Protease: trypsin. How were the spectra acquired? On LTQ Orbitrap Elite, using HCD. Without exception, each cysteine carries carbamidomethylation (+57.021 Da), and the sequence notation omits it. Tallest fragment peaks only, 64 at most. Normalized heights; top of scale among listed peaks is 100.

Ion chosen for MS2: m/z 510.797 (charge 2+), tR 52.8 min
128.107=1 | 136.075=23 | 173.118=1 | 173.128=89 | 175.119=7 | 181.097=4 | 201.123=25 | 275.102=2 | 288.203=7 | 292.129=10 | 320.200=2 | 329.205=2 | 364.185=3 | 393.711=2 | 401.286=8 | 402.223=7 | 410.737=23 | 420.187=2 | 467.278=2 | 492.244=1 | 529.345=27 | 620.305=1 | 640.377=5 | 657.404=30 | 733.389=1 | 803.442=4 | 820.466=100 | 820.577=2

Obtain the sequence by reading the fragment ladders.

Precursor: m/z 510.797; charge: 2+; neutral mass: 1019.579 Da.

y ladder as read from the C-terminus, with water plus a proton (19.018) as the base:
y1 175.119: +156.101 = R
y2 288.203: +113.084 = L/I
y3 401.286: +113.083 = L/I
y4 529.345: +128.059 = Q
y5 657.404: +128.059 = Q
y6 820.466: +163.062 = Y
Final y -> MH+: 200.12 = a gap consistent with L/I + S, or T + V

b series, reading in from the N-terminus, initial value a proton (1.007):
b2 201.123: +200.116 = a gap consistent with L/I + S, or T + V
b3 364.185: +163.062 = Y
b4 492.244: +128.059 = Q
b5 620.305: +128.061 = Q
b6 733.389: +113.084 = L/I
From the final b ion to the whole peptide (MH+ minus water): 269.19 = a gap consistent with L/I + R

From these steps alone: [gap 200.116]YQQLLR. Read L as L or I.

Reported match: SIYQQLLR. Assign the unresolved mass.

Gap 200.116 -> SI (200.116)
Calculated mass 1019.576 Da; observed 1019.579 Da.

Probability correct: 99%
Interpreted peaks:
* 136.08 = Y immonium
* 173.13 = a2
* 175.12 = y1
* 201.12 = b2
* 288.20 = y2
* 292.13 = int(YQ)
* 329.21 = y5^2+
* 364.19 = b3
* 401.29 = y3
* 402.22 = y6-17^2+
* 410.74 = y6^2+
* 420.19 = int(YQQ)
* 467.28 = y7^2+
* 492.24 = b4
* 529.35 = y4
* 620.31 = b5
* 640.38 = y5-17
* 657.40 = y5
* 733.39 = b6
* 803.44 = y6-17
* 820.47 = y6